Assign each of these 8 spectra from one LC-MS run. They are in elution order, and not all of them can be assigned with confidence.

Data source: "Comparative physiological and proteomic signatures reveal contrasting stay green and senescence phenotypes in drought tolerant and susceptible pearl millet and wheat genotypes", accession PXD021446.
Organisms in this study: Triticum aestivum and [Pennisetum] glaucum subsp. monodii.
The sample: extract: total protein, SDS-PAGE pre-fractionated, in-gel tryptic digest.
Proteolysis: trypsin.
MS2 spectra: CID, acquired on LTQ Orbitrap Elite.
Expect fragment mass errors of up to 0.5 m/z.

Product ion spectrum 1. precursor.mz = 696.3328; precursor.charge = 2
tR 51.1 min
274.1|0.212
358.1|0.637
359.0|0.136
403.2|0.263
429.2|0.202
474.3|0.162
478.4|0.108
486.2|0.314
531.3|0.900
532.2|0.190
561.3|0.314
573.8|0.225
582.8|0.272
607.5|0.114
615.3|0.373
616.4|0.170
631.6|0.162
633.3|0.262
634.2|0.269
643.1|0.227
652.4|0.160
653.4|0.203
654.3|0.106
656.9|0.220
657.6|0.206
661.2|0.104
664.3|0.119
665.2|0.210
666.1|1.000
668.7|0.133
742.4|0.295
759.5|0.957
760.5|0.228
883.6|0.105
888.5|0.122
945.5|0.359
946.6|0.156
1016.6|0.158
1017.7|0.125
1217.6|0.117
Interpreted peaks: 759.5 (y7); 531.3 (y5); 358.1 (b3-H2O); 615.3 (b6-H2O); 945.5 (y9); 486.2 (b5-H2O); 742.4 (y7-NH3); 582.8 (y11^2); 403.2 (y3); 633.3 (b6); 760.5 (y7 iso1); 274.1 (y2); 429.2 (b4-H2O); 532.2 (y5 iso1); 616.4 (b6-H2O iso1); 474.3 (y4); 1016.6 (y10); 946.6 (y9 iso1); 359.0 (b3-H2O iso1); 1017.7 (y10 iso1); 888.5 (y8); 1217.6 (b12)
Best hit: EVM(ox)AGEGK(carb)GAEVR
Assignment confidence: fairly confident
Lower-ranked matches: none in contention
Precursor error: -0.0 ppm
Intensity explained: 62%
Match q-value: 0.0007
Source protein: Glycosyltransferase (CFC21_045153, A0A9R1FT37)

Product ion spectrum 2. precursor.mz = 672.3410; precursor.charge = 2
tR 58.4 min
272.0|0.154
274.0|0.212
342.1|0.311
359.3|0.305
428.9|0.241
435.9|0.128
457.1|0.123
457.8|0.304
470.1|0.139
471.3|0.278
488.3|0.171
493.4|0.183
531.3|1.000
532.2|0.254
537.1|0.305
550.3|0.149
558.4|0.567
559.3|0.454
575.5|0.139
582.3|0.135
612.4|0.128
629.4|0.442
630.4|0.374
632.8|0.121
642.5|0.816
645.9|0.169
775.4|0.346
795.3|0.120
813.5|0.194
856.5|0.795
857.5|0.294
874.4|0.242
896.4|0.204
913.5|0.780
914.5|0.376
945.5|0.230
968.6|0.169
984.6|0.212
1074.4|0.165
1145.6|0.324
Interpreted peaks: 531.3 (y5); 856.5 (y8); 913.5 (y9); 558.4 (y11^2); 914.5 (y9 iso1); 342.1 (b3-H2O); 857.5 (y8 iso1); 471.3 (b10^2 or b5-NH3); 532.2 (y5 iso1); 428.9 (y8^2); 984.6 (y10); 896.4 (y9-NH3); 813.5 (b8); 488.3 (b5); 470.1 (b5-H2O); 435.9 (b9^2); 795.3 (b8-H2O)
Best hit: EVMAGPGK(carb)GAEVR
Assignment confidence: fairly confident
Lower-ranked matches: none in contention
Precursor error: +0.8 ppm
Intensity explained: 50%
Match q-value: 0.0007

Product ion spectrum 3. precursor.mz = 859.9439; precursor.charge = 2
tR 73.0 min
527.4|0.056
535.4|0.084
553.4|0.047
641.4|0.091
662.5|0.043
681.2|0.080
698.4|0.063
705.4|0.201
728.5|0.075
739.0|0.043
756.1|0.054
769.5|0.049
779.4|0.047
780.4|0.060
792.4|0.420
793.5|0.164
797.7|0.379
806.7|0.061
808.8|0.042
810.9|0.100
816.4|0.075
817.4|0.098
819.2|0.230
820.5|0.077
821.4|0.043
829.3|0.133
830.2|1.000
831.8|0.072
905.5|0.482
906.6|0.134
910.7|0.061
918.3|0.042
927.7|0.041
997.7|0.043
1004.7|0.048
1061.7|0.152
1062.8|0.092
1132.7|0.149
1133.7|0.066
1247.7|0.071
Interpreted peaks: 905.5 (y8); 792.4 (y7); 705.4 (y6); 793.5 (y7 iso1); 1061.7 (y10); 1132.7 (y11); 906.6 (y8 iso1); 1062.8 (y10 iso1); 641.4 (b6-NH3); 535.4 (y4); 1247.7 (y12); 1133.7 (y11 iso1); 698.4 (b7-NH3); 1004.7 (y9); 927.7 (b9)
Best hit: QATK(carb)DAGVISGLNVM(ox)R
Assignment confidence: leaning
Lower-ranked matches: (carb)-QATKDAGVISGLNVM(ox)R, doubtful

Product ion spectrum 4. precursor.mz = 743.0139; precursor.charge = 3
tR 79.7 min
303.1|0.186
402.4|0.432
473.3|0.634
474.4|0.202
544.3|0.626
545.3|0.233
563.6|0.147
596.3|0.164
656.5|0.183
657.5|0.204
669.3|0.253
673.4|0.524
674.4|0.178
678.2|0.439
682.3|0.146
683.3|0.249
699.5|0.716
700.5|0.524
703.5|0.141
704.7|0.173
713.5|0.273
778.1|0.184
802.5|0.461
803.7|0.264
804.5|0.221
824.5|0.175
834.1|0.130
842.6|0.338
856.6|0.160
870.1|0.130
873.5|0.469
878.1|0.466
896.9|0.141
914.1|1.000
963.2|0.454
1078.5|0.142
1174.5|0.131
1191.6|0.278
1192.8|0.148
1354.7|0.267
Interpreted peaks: 473.3 (y4); 544.3 (y5); 673.4 (y6); 873.5 (y8); 878.1 (b15^2); 802.5 (y7); 963.2 (b17^2); 678.2 (b6 or b11^2); 402.4 (y3); 842.6 (b14^2); 1191.6 (b10); 713.5 (b12^2); 1354.7 (b11); 545.3 (y5 iso1); 474.4 (y4 iso1); 303.1 (y2); 778.1 (b13^2); 656.5 (y6-NH3); 674.4 (y6 iso1); 596.3 (b10^2); 1192.8 (b10 iso1); 1078.5 (b9); 896.9 (y15^2); 1174.5 (b10-NH3)
Best hit: EFSAQDNK(carb)DLYAEEAAVQR
Assignment confidence: fairly confident
Lower-ranked matches: none in contention
Precursor error: +0.4 ppm
Intensity explained: 62%
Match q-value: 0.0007

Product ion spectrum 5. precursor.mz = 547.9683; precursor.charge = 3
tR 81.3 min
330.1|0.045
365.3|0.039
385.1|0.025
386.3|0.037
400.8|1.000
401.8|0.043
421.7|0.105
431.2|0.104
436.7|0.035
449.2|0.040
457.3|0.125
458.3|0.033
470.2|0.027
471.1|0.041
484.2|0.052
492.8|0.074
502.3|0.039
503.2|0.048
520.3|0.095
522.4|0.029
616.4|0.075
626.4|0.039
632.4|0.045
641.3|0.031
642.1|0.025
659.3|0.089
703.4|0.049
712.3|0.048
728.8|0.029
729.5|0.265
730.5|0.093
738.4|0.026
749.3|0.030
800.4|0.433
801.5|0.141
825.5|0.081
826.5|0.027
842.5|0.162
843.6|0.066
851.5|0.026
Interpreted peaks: 400.8 (y8^2); 800.4 (y8); 729.5 (b6); 842.5 (b7); 801.5 (y8 iso1); 457.3 (y9^2); 421.7 (b7^2); 730.5 (b6 iso1); 825.5 (b7-NH3); 616.4 (b5); 843.6 (b7 iso1); 703.4 (y7); 632.4 (y6); 826.5 (b7-NH3 iso1)
Best hit: VMDK(carb)VLLPAEEGAVK
Assignment confidence: doubtful
Lower-ranked matches: none in contention

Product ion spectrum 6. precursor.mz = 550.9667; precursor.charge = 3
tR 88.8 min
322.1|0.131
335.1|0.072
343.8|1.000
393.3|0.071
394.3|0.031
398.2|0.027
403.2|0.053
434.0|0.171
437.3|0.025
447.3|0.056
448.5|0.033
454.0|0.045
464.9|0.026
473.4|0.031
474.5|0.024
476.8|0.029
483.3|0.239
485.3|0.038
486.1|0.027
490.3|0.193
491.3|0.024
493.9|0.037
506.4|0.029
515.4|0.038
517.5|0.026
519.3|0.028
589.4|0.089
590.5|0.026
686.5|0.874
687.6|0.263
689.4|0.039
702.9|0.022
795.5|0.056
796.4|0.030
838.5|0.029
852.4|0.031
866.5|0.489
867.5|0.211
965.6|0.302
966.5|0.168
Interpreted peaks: 343.8 (y6^2); 686.5 (y6); 866.5 (b7); 965.6 (b8); 687.6 (y6 iso1); 483.3 (b8^2); 867.5 (b7 iso1); 490.3 (y4); 434.0 (b7^2); 966.5 (b8 iso1); 589.4 (y5); 393.3 (y7^2); 795.5 (b6); 403.2 (y3); 485.3 (y9^2); 473.4 (y4-NH3); 796.4 (b6 iso1); 590.5 (y5 iso1); 491.3 (y4 iso1)
Best hit: IYEEFLAVPVSK(carb)GR
Assignment confidence: fairly confident
Lower-ranked matches: none in contention
Precursor error: +0.3 ppm
Intensity explained: 84%
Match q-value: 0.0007

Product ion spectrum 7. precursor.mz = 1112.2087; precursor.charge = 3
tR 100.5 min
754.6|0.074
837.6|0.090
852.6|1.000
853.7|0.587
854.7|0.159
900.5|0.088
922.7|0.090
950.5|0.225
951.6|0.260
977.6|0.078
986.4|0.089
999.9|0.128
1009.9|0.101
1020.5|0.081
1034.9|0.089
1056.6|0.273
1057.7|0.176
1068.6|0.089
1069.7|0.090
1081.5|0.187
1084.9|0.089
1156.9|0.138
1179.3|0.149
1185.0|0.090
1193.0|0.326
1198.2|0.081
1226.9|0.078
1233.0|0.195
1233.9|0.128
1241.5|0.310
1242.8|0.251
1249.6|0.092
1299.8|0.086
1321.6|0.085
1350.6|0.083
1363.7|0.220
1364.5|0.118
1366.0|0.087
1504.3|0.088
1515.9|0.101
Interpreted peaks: 852.6 (y8); 853.7 (y8 iso1); 1241.5 (b24^2); 1056.6 (y10); 1242.8 (y12); 950.5 (b9); 1363.7 (b13); 1057.7 (y10 iso1); 999.9 (y9); 1364.5 (b13 iso1); 1515.9 (y15); 1249.6 (b12); 837.6 (b8); 900.5 (b17-H2O^2); 1299.8 (y13)
Best hit: IDHVDISGLPMANPDLETDGGEGFPPAVEALR at M+2
Assignment confidence: tentative
Lower-ranked matches: IDHVDISGLPMAN(deam)PDLETDGGEGFPPAVEALR at M+1, doubtful
Source protein: NAD(P)H dehydrogenase (quinone) (LOC123057941, A0A3B6EDL2)

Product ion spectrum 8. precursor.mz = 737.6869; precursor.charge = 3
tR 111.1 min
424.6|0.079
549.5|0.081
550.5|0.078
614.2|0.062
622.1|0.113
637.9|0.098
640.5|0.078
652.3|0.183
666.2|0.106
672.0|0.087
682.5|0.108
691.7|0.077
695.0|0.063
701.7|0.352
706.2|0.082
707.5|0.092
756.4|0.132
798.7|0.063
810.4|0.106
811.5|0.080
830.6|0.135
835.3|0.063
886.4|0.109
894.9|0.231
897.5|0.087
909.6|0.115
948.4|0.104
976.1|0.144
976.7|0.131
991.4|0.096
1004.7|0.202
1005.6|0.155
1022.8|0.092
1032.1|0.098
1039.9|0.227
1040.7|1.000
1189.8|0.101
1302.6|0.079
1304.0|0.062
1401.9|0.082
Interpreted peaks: 701.7 (b12^2); 894.9 (b15^2); 1004.7 (b17^2 or y9-H2O); 652.3 (b11^2); 976.1 (b16^2); 909.6 (y8); 682.5 (y6); 810.4 (y7); 1189.8 (b10); 1022.8 (y9); 1401.9 (b12); 1302.6 (b11); 424.6 (y4); 798.7 (b7)
Best hit: ALTDPEK(carb)VYEIVQEEYGAN
Assignment confidence: leaning
Lower-ranked matches: (carb)-ALTDPEKVYEIVQEEYGAN, doubtful